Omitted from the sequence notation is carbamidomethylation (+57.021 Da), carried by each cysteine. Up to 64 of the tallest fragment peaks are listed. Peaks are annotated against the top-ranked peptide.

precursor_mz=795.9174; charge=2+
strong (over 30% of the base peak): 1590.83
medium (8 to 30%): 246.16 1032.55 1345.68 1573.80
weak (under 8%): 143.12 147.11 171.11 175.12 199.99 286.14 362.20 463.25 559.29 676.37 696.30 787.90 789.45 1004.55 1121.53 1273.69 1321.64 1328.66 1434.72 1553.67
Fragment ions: 175.12 is y1, 246.16 is y2, 559.29 is y5, 1121.53 is y11, 1321.64 is y13, 1434.72 is y14, 1032.55 is b10, 1345.68 is b13, 1328.66 is b13-NH3, 1004.55 is a10, 1590.83 is precursor
Call: RISLAYAAGEPTDAR, probability 0.90
Modifications: none
Molecular formula: C68H111N21O23
Monoisotopic mass: 1589.8162 Da
Precursor mass error: +2.6 ppm
Bonds covered: 6 of 14
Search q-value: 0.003
Neutral mass: 1589.820 Da
Peptide ends: one end was not made by the enzyme

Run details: enzyme=trypsin. The instrument was Q Exactive.